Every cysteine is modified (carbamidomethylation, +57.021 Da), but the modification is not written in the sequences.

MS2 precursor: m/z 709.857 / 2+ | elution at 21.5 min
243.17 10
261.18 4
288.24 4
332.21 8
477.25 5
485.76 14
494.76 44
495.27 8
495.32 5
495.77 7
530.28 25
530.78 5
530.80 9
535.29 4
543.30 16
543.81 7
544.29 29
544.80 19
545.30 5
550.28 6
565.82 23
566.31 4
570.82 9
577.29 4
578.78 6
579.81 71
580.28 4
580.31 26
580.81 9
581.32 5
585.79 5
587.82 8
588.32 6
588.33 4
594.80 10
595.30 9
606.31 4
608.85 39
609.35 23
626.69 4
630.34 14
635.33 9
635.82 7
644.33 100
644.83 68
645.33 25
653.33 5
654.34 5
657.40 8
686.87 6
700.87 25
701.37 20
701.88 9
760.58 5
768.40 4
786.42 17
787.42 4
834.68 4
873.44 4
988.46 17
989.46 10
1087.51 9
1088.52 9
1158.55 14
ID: SDKRGLESDVAEL (confidence 99%)
Monoisotopic mass: 1417.7049 Da
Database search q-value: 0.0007
Protein's organism: Homo sapiens
Observed mass: 1417.699 Da
Stretches of unproven order: S1-D2, R4-G5
Fragment ions:
243.17 10 y2-18
261.18 4 y2
288.24 4 ?
332.21 8 y3
477.25 5 ?
485.76 14 ?
494.76 44 b9^2
495.27 8 ?
495.32 5 ?
495.77 7 ?
530.28 25 ?
530.78 5 ?
530.80 9 ?
535.29 4 ?
543.30 16 ?
543.81 7 ?
544.29 29 b5
544.80 19 ?
545.30 5 ?
550.28 6 ?
565.82 23 ?
566.31 4 ?
570.82 9 ?
577.29 4 ?
578.78 6 ?
579.81 71 b11^2
580.28 4 ?
580.31 26 ?
580.81 9 ?
581.32 5 ?
585.79 5 ?
587.82 8 ?
588.32 6 ?
588.33 4 ?
594.80 10 ?
595.30 9 ?
606.31 4 ?
608.85 39 y11^2
609.35 23 ?
626.69 4 ?
630.34 14 ?
635.33 9 ?
635.82 7 ?
644.33 100 b12^2
644.83 68 ?
645.33 25 ?
653.33 5 ?
654.34 5 ?
657.40 8 b6
686.87 6 ?
700.87 25 parent-18^2
701.37 20 ?
701.88 9 ?
760.58 5 ?
768.40 4 b7-18
786.42 17 b7
787.42 4 b7+i
834.68 4 ?
873.44 4 b8
988.46 17 b9
989.46 10 b9+i
1087.51 9 b10
1088.52 9 y10
1158.55 14 b11

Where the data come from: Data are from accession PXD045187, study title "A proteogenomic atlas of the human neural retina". The sample analysed here came from Homo sapiens. Sample details: material: neural retina; clinical group: healthy (no visual impairment). Protease: chymotrypsin. The mass spectrometer was timsTOF Pro 2. Expect fragment mass errors of up to 0.5 m/z.